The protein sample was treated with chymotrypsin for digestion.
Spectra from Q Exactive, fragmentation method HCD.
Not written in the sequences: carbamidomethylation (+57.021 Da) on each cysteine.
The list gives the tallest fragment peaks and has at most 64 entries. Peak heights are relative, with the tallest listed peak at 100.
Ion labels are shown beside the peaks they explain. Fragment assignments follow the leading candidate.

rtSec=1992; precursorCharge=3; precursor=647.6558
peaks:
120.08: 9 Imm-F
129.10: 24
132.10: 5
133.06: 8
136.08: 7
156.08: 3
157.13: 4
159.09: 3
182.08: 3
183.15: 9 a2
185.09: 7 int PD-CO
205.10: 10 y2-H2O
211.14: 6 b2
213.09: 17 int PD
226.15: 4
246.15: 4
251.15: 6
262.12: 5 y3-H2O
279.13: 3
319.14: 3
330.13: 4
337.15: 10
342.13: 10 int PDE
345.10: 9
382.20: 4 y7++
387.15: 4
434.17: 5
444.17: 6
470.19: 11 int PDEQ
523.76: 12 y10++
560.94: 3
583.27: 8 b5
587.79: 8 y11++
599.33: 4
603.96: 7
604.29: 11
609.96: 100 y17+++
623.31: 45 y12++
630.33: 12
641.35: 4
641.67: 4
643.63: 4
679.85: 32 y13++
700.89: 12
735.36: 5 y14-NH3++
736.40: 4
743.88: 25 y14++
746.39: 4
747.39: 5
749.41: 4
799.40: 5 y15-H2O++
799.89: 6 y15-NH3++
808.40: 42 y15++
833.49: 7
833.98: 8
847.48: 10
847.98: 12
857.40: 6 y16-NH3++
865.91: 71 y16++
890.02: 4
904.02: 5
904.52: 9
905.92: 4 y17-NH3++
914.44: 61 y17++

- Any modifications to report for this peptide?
  The answer is no.

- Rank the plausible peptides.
  IPDEQIAQGPENGRRGGF (very high)